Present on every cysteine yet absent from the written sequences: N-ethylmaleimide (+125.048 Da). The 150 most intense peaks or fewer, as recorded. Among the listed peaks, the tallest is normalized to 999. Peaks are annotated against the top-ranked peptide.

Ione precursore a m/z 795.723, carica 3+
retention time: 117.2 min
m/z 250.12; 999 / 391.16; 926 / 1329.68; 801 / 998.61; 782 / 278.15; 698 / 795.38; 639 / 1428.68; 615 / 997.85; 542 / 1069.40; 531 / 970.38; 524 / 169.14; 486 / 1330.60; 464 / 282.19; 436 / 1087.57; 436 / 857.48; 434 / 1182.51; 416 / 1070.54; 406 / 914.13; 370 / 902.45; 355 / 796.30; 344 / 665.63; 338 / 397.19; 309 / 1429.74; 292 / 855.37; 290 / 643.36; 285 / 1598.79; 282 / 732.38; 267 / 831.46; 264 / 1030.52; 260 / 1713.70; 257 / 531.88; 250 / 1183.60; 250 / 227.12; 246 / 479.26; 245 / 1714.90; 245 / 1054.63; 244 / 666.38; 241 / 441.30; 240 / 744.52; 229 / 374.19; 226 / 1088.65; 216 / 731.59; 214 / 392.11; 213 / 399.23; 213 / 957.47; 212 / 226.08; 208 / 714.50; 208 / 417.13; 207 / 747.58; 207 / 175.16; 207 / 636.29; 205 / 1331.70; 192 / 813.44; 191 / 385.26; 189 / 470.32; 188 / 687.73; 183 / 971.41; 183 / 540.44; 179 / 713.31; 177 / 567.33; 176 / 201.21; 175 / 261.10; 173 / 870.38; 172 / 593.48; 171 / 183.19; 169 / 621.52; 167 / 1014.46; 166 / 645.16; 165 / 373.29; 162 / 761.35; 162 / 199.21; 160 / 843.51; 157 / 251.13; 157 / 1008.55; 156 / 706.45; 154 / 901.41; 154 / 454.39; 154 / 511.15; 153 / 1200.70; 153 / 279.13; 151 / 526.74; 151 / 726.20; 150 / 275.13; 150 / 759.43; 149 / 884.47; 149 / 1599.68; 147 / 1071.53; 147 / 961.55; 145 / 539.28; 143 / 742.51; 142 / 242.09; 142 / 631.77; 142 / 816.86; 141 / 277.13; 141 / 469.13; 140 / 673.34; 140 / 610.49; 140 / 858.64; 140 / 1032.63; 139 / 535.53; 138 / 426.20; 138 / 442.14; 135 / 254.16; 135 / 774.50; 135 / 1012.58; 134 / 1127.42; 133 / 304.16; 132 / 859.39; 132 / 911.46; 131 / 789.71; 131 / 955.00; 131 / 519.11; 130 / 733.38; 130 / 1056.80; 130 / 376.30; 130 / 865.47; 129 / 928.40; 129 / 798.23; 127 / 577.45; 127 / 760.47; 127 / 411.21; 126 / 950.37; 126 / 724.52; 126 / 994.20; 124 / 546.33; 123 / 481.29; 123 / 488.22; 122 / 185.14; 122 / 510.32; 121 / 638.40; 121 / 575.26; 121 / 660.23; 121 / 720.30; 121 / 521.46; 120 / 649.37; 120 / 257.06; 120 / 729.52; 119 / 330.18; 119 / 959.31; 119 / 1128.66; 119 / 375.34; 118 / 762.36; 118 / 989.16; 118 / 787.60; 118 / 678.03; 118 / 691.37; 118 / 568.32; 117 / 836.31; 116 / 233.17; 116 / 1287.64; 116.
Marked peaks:
| m/z | ion |
|---|---|
| 175.16 | y1 |
| 250.12 | a2 |
| 261.10 | b2-NH3 |
| 278.15 | b2 |
| 304.16 | y2 |
| 374.19 | b3-NH3 |
| 391.16 | b3 |
| 392.11 | b3 iso1 |
| 441.30 | y3 |
| 488.22 | b4 |
| 539.28 | y4-NH3 |
| 665.63 | y10^2 or y17^3 |
| 759.43 | a7 |
| 855.37 | y6 |
| 857.48 | y14^2 |
| 914.13 | y15^2 |
| 957.47 | b9 |
| 970.38 | y7 |
| 971.41 | y7 iso1 |
| 997.85 | y17^2 |
| 1054.63 | y18^2 |
| 1069.40 | y8 |
| 1070.54 | y8 iso1 |
| 1182.51 | y9 |
| 1183.60 | y9 iso1 |
| 1329.68 | y10 |
| 1330.60 | y10 iso1 |
| 1428.68 | y11 |
| 1429.74 | y11 iso1 |
| 1598.79 | y13 |
| 1599.68 | y13 iso1 |
Peptide candidates: {"NYLPAIN(+0.98)GIVFLVDCADHER": 0.90}
Modified residues: deamidation on N7
Monoisotopic mass: 2384.1471 Da
Bond coverage: 15 of 19
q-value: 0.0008

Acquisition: Species in the dataset: Homo sapiens and Mus musculus. In situ TCA precipitation, lysis with NEM thiol blocking, acetone re-precipitation, in-gel trypsin digestion; C18 nanoLC 130-min gradient, Orbitrap Fusion Lumos with FAIMS (-40/-55/-70 V), DDA with HCD and ion-trap MS2. Recorded for this sample: extract: in-gel tryptic digest. The digestion used trypsin. Peptides were fragmented with HCD and the spectra were recorded on Orbitrap Fusion Lumos. Fragment tolerance: 0.5 m/z.